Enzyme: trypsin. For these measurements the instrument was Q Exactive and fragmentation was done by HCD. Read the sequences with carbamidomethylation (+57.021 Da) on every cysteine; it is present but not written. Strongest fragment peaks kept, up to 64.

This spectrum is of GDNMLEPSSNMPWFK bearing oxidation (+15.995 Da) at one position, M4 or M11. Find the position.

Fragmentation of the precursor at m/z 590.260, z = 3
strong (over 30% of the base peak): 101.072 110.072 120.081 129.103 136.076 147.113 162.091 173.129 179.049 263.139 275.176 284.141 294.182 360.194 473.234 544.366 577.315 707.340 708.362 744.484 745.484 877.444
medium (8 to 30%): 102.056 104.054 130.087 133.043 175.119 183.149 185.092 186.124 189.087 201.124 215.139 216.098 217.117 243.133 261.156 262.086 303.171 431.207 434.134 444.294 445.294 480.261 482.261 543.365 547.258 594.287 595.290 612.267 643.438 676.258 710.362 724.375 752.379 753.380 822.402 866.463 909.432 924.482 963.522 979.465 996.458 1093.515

The evidence from b4 at 434.134, y5 at 708.362 and y7 at 909.432 fits M4 and not M11. The modification is located at M4, i.e. GDNM[+15.9949]LEPSSNMPWFK.

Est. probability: 0.99
Fragment matches:
- imm. E, 102.06
- imm. M, 104.05
- imm. F, 120.08
- y1-H2O, 129.10
- y1-NH3, 130.09
- y1, 147.11
- y2, 294.18
- internal PWF, 431.21
- b4, 434.13
- y3, 480.26
- y9++, 547.26
- y4, 577.32
- b6-CH4SO, 612.27
- b6, 676.26
- y5, 708.36
- y6, 822.40
- y7, 909.43
- y8, 996.46
- y9, 1093.52